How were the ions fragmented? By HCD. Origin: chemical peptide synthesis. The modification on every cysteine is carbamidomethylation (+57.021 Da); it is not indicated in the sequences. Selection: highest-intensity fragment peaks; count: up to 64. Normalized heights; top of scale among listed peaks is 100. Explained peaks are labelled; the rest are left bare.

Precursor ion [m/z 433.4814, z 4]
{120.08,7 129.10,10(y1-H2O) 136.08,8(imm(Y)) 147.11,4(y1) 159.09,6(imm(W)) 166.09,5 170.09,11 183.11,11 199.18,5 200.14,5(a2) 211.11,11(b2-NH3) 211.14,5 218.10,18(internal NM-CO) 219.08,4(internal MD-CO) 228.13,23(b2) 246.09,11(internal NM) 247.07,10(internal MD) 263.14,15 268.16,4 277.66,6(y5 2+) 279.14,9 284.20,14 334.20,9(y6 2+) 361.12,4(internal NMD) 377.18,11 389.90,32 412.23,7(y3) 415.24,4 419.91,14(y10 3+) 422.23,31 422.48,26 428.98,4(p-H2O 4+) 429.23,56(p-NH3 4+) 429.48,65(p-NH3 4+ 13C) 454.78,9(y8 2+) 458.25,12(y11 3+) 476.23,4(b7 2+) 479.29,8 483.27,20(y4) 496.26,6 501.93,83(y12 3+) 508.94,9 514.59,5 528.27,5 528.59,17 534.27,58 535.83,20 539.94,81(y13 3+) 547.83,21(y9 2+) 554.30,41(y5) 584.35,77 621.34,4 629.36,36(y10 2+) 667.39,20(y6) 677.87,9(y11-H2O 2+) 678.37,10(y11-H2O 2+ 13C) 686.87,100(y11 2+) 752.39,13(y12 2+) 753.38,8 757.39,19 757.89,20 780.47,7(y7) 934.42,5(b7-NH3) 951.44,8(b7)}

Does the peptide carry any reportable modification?
No modifications to list.

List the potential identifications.
LNMDYWKILAAQHK
Confidence: firm